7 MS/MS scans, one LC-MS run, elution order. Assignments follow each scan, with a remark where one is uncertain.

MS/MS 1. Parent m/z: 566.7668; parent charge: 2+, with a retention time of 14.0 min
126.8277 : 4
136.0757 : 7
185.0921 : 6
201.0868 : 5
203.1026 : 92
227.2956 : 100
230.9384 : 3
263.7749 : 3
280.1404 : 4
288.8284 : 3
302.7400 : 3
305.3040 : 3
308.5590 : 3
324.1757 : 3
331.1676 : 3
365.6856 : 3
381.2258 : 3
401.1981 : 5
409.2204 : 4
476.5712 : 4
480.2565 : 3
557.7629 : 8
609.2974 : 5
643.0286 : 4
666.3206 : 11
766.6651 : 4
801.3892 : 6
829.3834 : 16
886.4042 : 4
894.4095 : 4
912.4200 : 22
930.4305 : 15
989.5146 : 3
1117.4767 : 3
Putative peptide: VTAHAEGYTPS
Assignment confidence: 0.99
Other candidates: none
Modified residues: none
Explained intensity: 56%
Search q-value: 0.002
Peptide ends: one end was not made by the enzyme
Labelled peaks:
203.10 y2
912.42 b9-18
829.38 b8
930.43 b9
666.32 b7
557.76 precursor-18^2
136.08 imm(Y)
185.09 y2-18
801.39 a8
609.30 b6
201.09 internal-AE
409.22 b4
280.14 internal-AHA
381.23 a4
480.26 b5

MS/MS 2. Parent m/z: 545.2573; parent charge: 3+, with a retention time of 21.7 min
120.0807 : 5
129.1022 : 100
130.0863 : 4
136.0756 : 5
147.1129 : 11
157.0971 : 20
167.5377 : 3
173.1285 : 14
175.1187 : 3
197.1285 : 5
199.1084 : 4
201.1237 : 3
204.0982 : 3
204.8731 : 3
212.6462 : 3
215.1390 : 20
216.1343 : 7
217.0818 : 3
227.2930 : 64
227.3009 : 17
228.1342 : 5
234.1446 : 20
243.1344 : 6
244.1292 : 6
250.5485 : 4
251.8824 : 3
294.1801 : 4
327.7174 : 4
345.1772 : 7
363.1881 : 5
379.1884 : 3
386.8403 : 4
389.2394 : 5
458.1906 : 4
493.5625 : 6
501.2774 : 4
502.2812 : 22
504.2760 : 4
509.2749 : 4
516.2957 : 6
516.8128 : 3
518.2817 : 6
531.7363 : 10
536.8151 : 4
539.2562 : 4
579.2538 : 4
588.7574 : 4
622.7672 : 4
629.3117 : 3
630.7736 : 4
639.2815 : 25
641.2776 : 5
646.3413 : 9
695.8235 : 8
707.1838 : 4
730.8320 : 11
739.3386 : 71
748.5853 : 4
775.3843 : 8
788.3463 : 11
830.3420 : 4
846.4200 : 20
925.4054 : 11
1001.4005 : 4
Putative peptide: GVSLTNHHFYDESK
Assignment confidence: 0.99
Other candidates: none
Modified residues: none
Explained intensity: 63%
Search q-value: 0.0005
Labelled peaks:
129.10 a2
739.34 y12^2
639.28 y10^2
234.14 y2
846.42 b8
157.10 b2
215.14 internal-LT
173.13 internal-SL-28
925.41 y7
147.11 y1
730.83 y12-17^2
788.35 y6
531.74 y8^2
695.82 y11^2
216.13 a3
345.18 y3-18
244.13 b3
363.19 y3
641.28 y5
136.08 imm(Y)
197.13 internal-LT-18
120.08 imm(F)
539.26 precursor-18^3
630.77 y10-17^2
130.09 y1-17
588.76 y9^2
217.08 internal-ES
201.12 internal-SL

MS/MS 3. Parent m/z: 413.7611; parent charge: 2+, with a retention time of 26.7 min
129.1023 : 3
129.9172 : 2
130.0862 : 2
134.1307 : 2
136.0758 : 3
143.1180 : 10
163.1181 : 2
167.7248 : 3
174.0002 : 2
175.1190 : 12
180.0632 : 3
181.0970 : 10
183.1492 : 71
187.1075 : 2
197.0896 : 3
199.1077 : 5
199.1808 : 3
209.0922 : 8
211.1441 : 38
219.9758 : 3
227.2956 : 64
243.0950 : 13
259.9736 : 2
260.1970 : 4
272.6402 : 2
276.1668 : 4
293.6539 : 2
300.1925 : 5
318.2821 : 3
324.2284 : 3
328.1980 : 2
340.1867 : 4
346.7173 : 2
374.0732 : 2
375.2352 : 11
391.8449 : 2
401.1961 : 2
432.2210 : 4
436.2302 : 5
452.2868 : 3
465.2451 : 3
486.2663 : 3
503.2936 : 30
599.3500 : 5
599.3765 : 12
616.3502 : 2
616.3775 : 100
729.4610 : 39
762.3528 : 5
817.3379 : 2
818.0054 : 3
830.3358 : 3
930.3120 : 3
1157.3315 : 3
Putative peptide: PLLQVTR
Assignment confidence: 0.99
Other candidates: none
Modified residues: none
Explained intensity: 59%
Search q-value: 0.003
Labelled peaks:
616.38 y5
183.15 a2
729.46 y6
211.14 b2
503.29 y4
175.12 y1
375.24 y3
599.35 y5-17
276.17 y2
486.27 y4-17
324.23 b3
452.29 b4

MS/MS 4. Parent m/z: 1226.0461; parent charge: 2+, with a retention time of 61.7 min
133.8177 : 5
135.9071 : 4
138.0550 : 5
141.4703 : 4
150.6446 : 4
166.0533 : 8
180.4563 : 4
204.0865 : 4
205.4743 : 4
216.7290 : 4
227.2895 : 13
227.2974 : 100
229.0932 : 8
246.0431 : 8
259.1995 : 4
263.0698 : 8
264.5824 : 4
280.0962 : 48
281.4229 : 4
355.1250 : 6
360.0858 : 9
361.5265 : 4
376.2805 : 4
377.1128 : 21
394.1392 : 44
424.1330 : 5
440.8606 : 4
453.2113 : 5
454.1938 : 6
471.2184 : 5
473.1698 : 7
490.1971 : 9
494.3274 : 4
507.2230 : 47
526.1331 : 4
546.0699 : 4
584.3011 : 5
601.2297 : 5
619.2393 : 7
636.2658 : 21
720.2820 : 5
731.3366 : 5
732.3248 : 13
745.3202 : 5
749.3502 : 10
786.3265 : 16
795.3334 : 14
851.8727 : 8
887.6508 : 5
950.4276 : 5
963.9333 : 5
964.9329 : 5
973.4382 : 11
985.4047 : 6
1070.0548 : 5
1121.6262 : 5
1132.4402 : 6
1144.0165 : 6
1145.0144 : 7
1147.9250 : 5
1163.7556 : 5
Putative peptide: EENLSMHQM[+31.9898]LDQTLLELNNM[+15.9949]
Assignment confidence: 0.30
Other candidates: EENLSM[+31.9898]HQMLDQTLLELNNM[+15.9949] (confidence 0.10)
These differ only in where the modification sits.
Labelled peaks, assuming the first:
280.10 y2
507.22 y4
394.14 y3
636.27 y5
377.11 y3-17
786.33 b13-18^2
795.33 b13^2
732.32 y6-17
749.35 y6
490.20 y4-17
851.87 b14^2
166.05 y1
229.09 internal-NN
263.07 y2-17
619.24 y5-17
1132.44 b9
355.13 b3-18
731.34 y6-18
471.22 internal-ELNN
963.93 b16-18^2

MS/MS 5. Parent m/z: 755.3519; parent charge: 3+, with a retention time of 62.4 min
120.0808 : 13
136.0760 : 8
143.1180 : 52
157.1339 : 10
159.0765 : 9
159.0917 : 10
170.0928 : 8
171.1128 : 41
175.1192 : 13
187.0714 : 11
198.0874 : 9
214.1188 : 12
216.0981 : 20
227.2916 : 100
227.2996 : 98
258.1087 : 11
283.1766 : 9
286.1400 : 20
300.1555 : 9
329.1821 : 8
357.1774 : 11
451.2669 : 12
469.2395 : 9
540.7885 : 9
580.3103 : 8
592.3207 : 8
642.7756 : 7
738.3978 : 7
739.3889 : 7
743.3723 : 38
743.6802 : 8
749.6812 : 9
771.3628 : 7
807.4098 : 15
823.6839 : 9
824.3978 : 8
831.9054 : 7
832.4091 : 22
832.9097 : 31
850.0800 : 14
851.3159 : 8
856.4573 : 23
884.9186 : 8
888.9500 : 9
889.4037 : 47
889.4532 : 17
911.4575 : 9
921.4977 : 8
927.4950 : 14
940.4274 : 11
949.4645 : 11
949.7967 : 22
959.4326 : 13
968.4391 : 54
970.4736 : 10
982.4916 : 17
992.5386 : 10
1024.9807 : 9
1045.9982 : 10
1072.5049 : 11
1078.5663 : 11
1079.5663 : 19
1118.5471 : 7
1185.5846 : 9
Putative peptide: GGTLGTPQTGSENDALYEYLR plus a sodium ion in place of a proton (+21.982 Da), site not determined
Assignment confidence: 0.40
Other candidates: none
Labelled peaks:
968.44 y17^2
889.40 y15^2
743.37 y5
856.46 y6
216.10 b3
927.50 y7
959.43 y17-18^2
175.12 y1
451.27 y3
300.16 internal-DAL
1024.98 y18^2
749.68 precursor-17^3
198.09 b3-18
469.24 b6-18
329.18 b4
136.08 imm(Y)
580.31 y4

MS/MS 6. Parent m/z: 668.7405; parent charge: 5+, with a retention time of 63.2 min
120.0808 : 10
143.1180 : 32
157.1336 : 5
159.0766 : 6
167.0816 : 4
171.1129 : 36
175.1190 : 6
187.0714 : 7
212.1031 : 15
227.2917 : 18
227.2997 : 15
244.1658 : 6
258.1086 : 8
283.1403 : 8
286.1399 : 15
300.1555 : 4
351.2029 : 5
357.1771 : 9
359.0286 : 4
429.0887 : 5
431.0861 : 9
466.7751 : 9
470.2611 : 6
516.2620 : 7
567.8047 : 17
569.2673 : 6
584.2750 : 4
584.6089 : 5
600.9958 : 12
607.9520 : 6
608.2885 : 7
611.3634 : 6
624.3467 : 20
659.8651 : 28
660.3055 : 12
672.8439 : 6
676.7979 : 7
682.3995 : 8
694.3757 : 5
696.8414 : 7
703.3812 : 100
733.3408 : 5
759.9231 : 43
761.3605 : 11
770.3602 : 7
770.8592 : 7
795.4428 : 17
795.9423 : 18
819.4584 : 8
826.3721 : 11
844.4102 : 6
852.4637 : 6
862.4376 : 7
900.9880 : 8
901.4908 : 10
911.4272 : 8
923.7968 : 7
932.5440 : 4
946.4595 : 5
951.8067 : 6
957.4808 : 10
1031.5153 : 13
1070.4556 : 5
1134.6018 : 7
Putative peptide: VADALTNAVAHVDDM[+15.9949]PNALSALSDLHAHK[+58.0055]LR
Assignment confidence: 0.70
Other candidates: none
Labelled peaks:
703.38 y12^2
759.92 y13^2
171.11 b2
143.12 a2
659.87 y11^2
624.35 y10^2
795.94 y14^2 13C
567.80 y9^2
795.44 y14^2
212.10 internal-PN
286.14 b3
601.00 y16^3
761.36 b15-18^2
901.49 y16^2 13C
957.48 y26^3
466.78 y7^2
357.18 b4
258.11 internal-ADA
682.40 y5
819.46 y6
283.14 internal-PNA
900.99 y16^2
911.43 b18^2
1134.60 y9
770.86 b15^2 13C
696.84 b14^2
923.80 y25^3
770.36 b15^2
187.07 internal-AD
611.36 y4
159.08 internal-SA
852.46 y15^2
470.26 b5
175.12 y1
694.38 y12-18^2
932.54 y7
300.16 internal-DAL

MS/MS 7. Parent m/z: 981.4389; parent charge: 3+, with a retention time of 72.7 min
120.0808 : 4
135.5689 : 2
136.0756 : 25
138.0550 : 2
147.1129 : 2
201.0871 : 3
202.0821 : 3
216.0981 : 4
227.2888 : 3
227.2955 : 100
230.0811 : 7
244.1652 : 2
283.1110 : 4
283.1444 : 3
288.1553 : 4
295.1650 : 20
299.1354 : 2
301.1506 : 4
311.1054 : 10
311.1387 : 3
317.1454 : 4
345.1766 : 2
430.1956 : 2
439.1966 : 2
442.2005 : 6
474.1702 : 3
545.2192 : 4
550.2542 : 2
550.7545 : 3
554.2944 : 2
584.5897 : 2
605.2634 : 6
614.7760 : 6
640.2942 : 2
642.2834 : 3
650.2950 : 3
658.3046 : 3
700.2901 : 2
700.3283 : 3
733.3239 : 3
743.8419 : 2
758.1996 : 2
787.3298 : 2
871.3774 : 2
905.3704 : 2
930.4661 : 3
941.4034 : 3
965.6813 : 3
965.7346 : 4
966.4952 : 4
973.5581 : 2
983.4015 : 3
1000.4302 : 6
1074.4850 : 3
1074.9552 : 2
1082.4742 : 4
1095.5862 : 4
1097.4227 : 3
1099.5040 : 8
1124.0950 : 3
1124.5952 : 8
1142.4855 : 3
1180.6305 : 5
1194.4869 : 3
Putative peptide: NSVDELNNNVEAVSQTSSSSFQYM[+15.9949]YL
Assignment confidence: 0.90
Other candidates: none
Modified residues: oxidation on M24
Explained intensity: 31%
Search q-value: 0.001
Peptide ends: one end was not made by the enzyme
Labelled peaks:
136.08 imm(Y)
295.17 y2
1099.50 b10
605.26 y4
442.20 y3
1000.43 b9
120.08 imm(F)
1082.47 b10-17
301.15 b3
317.15 internal-SQT
545.22 b5
202.08 b2
474.17 internal-YM[+15.9949]Y
658.30 b6
733.32 y5
983.40 b9-17
299.14 internal-SQT-18
640.29 b6-18
439.20 internal-FQY

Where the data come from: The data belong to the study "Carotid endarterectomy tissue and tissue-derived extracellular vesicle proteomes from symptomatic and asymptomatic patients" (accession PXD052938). Taxonomy: Homo sapiens. Enzyme: trypsin. Acquisition: HCD on Orbitrap Exploris 480.